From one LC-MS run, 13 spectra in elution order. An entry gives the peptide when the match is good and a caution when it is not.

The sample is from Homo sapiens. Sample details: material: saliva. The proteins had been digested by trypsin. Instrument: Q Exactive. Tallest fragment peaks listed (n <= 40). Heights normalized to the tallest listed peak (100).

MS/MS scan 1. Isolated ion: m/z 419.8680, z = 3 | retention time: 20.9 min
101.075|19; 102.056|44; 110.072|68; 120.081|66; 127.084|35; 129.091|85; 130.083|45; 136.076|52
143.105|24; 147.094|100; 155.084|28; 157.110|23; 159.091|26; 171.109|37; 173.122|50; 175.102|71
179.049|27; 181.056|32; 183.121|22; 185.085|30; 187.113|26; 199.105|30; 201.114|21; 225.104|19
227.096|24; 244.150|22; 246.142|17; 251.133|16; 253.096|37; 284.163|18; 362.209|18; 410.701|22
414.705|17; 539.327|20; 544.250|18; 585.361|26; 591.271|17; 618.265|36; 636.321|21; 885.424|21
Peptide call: SSPTGPLSSC(+57.02)HK
How sure: likely, 70%
Identified fragments:
- imm. H, 110.072
- y5, 618.265
- y8, 885.424
- y7(2+), 414.705

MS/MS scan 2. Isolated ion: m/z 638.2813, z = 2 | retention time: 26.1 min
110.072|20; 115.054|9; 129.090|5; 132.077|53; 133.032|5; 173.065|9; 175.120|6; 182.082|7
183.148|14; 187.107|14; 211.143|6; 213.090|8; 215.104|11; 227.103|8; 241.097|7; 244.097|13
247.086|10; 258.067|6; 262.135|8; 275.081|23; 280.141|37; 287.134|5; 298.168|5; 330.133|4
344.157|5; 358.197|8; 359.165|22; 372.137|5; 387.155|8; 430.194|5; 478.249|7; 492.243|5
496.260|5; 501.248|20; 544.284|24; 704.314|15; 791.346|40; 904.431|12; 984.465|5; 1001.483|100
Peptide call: NC(+57.02)PLSC(+57.02)PANSR
How sure: near certain, 99%
Identified fragments:
- y9, 1001.483
- y7, 791.346
- y5, 544.284
- b2, 275.081
- y3-NH3, 359.165
- y9(2+), 501.248
- y6, 704.314
- int(PL-CO), 183.148
- y8, 904.431
- a2, 247.086
- int(PL), 211.143
- y1, 175.120
- b3, 372.137
- y9-NH3, 984.465
- y9-H2O(2+), 492.243

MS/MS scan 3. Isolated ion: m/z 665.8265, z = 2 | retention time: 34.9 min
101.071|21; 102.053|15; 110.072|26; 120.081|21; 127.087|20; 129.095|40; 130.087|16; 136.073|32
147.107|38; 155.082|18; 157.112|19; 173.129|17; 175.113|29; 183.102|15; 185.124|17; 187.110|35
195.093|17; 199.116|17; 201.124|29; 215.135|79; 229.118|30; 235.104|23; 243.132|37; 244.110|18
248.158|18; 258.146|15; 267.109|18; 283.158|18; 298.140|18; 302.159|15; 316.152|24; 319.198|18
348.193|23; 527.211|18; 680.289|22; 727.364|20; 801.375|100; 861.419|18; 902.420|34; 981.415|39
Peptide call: LDSLTPANEDQK
How sure: likely, 80%
Identified fragments:
- y7, 801.375
- y8, 902.420
- b2, 229.118
- a2, 201.124
- b3, 316.152
- imm. Q, 101.071
- int(PANED), 527.211
- b3-H2O, 298.140
- y1-NH3, 130.087
- y2-NH3, 258.146

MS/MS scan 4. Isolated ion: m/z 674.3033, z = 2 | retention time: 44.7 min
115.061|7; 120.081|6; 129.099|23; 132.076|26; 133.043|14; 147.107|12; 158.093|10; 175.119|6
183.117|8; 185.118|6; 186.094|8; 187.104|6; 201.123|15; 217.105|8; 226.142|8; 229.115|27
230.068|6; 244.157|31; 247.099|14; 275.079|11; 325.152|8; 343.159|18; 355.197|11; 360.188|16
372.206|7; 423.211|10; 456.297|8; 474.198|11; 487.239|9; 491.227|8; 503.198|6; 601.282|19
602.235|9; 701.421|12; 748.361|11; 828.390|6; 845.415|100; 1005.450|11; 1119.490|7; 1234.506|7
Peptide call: LDNC(+57.02)PFNDQPK
How sure: near certain, 99%
Identified fragments:
- y7, 845.415
- b2, 229.115
- y5, 601.282
- b3, 343.159
- a2, 201.123
- imm. C(cam), 133.043
- y6, 748.361
- y8, 1005.450
- y3-NH3, 355.197
- int(PFND), 474.198
- int(NC(+57.02)), 275.079
- y7(2+), 423.211
- b3-H2O, 325.152
- y9, 1119.490
- y10, 1234.506
- y7-NH3, 828.390
- b4, 503.198
- imm. F, 120.081

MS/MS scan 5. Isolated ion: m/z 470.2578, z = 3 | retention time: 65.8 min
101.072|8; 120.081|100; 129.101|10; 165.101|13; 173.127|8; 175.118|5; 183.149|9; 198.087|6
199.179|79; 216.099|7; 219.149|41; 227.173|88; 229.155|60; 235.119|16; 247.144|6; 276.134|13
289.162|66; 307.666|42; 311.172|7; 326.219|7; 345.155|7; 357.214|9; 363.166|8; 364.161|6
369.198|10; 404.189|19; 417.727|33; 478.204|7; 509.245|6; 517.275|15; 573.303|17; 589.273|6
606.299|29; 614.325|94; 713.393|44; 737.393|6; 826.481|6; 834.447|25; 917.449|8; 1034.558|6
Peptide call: VFQSLPHENKPL
How sure: very likely, 85%
Identified fragments:
- imm. F, 120.081
- y2, 229.155
- a2, 219.149
- y7(2+), 417.727
- int(PHENK), 606.299
- y7, 834.447
- y10-NH3(2+), 573.303
- y6(2+), 369.198
- imm. Q, 101.072
- int(FQS), 363.166
- int(FQS-H2O), 345.155
- int(PHEN), 478.204
- b2, 247.144
- int(HENK), 509.245
- y9, 1034.558
- int(PHE), 364.161
- y6, 737.393

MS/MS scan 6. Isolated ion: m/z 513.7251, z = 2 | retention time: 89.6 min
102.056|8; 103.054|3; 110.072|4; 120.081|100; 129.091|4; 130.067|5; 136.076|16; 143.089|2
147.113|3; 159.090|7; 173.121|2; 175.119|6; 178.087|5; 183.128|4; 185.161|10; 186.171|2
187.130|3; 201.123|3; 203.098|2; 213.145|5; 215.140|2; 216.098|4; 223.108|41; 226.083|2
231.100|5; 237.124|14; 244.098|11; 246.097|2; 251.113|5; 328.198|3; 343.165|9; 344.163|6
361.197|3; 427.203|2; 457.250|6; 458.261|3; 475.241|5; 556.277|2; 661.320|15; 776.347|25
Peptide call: SYDWNWR
How sure: near certain, 99%
Identified fragments:
- a2, 223.108
- y5, 776.347
- imm. Y, 136.076
- y4, 661.320
- imm. W, 159.090
- y1, 175.119
- y3, 475.241
- y2, 361.197

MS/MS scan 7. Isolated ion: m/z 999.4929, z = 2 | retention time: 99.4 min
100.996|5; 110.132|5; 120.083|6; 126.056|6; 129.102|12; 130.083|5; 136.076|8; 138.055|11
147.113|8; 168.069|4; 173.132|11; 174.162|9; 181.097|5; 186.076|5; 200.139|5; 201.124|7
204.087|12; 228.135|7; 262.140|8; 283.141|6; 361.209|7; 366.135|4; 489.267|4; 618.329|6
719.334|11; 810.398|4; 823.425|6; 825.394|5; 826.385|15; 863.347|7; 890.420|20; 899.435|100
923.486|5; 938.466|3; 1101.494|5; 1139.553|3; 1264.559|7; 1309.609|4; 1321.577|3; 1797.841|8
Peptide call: SLPGQNEDLVLTGYQVDK with a sodium ion in place of a proton (+21.982 Da) (unlocalised)
How sure: toss-up, 40%
Identified fragments:
- y16(2+), 899.435
- y16-H2O(2+), 890.420
- y1-H2O, 129.102
- y2, 262.140
- imm. Y, 136.076
- y1, 147.113
- y3, 361.209
- b8, 863.347
- b2, 201.124
- int(QV), 228.135
- int(PGQ), 283.141
- int(QV-CO), 200.139
- y8, 923.486
- y7, 810.398
- y4, 489.267

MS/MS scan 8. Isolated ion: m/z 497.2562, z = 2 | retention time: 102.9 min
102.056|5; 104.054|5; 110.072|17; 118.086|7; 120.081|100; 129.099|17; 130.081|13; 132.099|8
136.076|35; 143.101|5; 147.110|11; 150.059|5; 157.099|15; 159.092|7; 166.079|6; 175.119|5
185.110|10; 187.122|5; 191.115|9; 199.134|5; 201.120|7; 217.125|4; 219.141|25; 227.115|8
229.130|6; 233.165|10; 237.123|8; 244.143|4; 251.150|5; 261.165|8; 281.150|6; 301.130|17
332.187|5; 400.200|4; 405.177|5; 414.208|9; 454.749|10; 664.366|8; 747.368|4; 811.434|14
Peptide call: FVYHLSDL
How sure: long shot, 30%
Identified fragments:
- imm. F, 120.081
- imm. Y, 136.076
- imm. H, 110.072
- b2-H2O, 229.130
- int(VYH), 400.200
- b6, 747.368

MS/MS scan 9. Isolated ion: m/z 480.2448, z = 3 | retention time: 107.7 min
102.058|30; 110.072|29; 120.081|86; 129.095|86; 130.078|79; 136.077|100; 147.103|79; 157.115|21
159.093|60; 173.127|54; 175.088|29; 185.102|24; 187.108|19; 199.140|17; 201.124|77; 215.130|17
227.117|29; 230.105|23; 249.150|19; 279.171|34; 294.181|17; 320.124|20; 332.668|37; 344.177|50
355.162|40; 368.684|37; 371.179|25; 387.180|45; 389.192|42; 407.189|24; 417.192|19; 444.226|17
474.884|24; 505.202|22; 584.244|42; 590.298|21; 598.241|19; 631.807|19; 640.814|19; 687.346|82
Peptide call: SSYLSLTPEQWK
How sure: toss-up, 50%
Identified fragments:
- imm. Y, 136.077
- y5, 687.346
- imm. W, 159.093
- y5(2+), 344.177
- int(PEQ), 355.162
- y4, 590.298
- b3-H2O, 320.124
- y3-NH3, 444.226

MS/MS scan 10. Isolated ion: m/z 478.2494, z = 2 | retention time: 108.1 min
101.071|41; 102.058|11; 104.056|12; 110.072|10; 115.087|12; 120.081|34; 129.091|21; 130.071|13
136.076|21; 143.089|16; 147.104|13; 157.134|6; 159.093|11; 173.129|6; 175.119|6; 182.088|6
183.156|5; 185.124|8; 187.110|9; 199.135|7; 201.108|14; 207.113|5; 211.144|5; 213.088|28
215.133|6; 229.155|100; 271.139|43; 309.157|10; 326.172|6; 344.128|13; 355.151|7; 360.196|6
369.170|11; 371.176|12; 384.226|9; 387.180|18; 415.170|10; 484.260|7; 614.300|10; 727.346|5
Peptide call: AAQLPDMPL
How sure: near certain, 98%
Identified fragments:
- y2, 229.155
- b3, 271.139
- imm. Q, 101.071
- int(PDM), 344.128
- a2, 115.087
- b4, 384.226
- int(LPD), 326.172
- y3, 360.196
- y2-H2O, 211.144
- b7, 727.346

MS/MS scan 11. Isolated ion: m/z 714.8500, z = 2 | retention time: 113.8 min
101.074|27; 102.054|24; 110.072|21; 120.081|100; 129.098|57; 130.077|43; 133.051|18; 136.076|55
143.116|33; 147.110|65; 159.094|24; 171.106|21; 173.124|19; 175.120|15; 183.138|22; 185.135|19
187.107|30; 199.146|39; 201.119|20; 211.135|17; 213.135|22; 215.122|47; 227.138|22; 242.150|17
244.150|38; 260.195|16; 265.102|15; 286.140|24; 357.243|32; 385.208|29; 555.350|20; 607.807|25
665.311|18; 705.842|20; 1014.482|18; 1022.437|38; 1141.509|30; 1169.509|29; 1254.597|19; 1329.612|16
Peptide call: VDSLNDEINFLK with a sodium ion in place of a proton (+21.982 Da) (unlocalised)
How sure: very likely, 90%
Identified fragments:
- imm. F, 120.081
- y1, 147.110
- b9, 1022.437
- a10, 1141.509
- a2, 187.107
- b10, 1169.509
- y10(2+), 607.807
- precursor-H2O(2+), 705.842
- y8, 1014.482
- y11(2+), 665.311
- y2, 260.195
- y11, 1329.612

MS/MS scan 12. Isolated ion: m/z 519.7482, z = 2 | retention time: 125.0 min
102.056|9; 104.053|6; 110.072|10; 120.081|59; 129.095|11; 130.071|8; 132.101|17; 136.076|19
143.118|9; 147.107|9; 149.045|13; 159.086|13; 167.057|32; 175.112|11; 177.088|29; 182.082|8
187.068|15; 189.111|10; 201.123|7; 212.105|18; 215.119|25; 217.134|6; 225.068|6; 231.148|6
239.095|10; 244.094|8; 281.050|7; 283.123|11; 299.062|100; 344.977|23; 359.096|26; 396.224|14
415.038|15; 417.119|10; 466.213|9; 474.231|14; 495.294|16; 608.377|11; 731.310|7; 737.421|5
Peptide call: no confident match

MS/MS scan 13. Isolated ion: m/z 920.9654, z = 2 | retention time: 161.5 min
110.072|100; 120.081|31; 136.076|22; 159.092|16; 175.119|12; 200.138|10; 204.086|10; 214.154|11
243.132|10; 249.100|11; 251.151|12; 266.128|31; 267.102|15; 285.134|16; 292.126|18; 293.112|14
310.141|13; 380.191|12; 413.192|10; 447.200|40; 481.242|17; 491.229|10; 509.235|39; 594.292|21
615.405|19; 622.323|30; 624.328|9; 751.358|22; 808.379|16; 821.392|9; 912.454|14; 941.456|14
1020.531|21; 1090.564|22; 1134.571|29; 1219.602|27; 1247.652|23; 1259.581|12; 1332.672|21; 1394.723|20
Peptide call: LEEHLEGIVNIFHQY
How sure: near certain, 99%
Identified fragments:
- imm. H, 110.072
- y3, 447.200
- b4, 509.235
- imm. F, 120.081
- b5, 622.323
- b10, 1134.571
- y10, 1219.602
- b11, 1247.652
- y9, 1090.564
- b6, 751.358
- imm. Y, 136.076
- y11, 1332.672
- b9, 1020.531
- b12, 1394.723
- y2-H2O, 292.126
- b7, 808.379
- int(FH), 285.134
- y2-NH3, 293.112
- precursor-NH3(2+), 912.454
- y2, 310.141
- int(EHL), 380.191
- int(HL), 251.151
- b2, 243.132
- int(FHQ), 413.192
- b4-H2O, 491.229
- b11(2+), 624.328
- y6, 821.392